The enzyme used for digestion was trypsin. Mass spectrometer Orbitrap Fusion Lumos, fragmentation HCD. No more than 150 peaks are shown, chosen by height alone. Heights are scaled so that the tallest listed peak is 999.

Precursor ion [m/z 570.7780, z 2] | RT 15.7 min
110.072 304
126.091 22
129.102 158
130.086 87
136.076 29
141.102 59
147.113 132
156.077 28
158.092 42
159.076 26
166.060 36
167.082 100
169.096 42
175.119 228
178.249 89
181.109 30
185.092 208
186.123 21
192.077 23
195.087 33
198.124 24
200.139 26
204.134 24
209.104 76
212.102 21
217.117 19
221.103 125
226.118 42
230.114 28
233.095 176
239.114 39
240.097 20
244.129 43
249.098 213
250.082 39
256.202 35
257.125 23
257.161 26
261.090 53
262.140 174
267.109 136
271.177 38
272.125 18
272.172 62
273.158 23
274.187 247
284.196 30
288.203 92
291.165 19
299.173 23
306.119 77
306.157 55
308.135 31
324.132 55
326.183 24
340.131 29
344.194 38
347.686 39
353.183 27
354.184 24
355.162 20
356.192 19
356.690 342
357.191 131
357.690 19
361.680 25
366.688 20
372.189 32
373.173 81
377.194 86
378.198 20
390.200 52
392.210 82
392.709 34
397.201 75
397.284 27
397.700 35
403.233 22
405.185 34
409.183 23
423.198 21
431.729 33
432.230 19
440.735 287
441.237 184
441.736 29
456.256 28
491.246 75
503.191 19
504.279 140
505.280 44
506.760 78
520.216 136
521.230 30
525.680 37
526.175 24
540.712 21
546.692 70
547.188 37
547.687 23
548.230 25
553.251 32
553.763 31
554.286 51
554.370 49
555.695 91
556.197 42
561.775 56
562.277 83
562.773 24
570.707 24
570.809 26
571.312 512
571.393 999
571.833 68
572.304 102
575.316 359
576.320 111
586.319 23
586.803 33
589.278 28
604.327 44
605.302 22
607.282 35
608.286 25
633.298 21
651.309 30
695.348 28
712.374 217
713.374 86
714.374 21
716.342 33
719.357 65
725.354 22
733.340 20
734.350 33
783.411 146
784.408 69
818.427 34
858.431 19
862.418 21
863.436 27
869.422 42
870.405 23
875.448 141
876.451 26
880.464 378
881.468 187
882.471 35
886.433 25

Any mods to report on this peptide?
No, there is none to report.

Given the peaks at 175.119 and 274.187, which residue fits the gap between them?
Observed difference: 99.068. Matching residue: valine (V). Residue mass: 99.068.

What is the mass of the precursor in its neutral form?
It is 1139.541 Da, since (m/z − 1.00728) × 2 gives that value.

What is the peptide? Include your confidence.
EMPAHATEVR - 0.99

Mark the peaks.
  110.07 H immonium
  141.10 internal PA-CO
  158.09 y1-NH3
  169.10 internal PA
  175.12 y1
  181.11 internal AH-CO
  209.10 internal AH
  233.10 a2
  257.16 y2-NH3
  261.09 b2
  274.19 y2
  306.16 internal PAH
  340.13 b3-H2O
  347.69 y6-H2O^2+
  356.69 y6^2+
  357.19 y6^2+ 13C
  357.69 y6^2+ 13C2
  377.19 internal PAHA
  378.20 internal PAHA 13C
  392.21 y7^2+
  392.71 y7^2+ 13C
  403.23 y3
  431.73 y8-H2O^2+
  432.23 y8-H2O^2+ 13C
  440.74 y8^2+
  441.24 y8^2+ 13C
  441.74 y8^2+ 13C2
  504.28 y4
  505.28 y4 13C
  548.23 b5-H2O
  561.78 precursor-H2O^2+
  575.32 y5
  576.32 y5 13C
  607.28 internal PAHATE
  608.29 internal PAHATE 13C
  695.35 y6-NH3
  712.37 y6
  713.37 y6 13C
  714.37 y6 13C2
  783.41 y7
  784.41 y7 13C
  863.44 y8-NH3
  880.46 y8
  881.47 y8 13C
  882.47 y8 13C2

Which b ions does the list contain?
b2.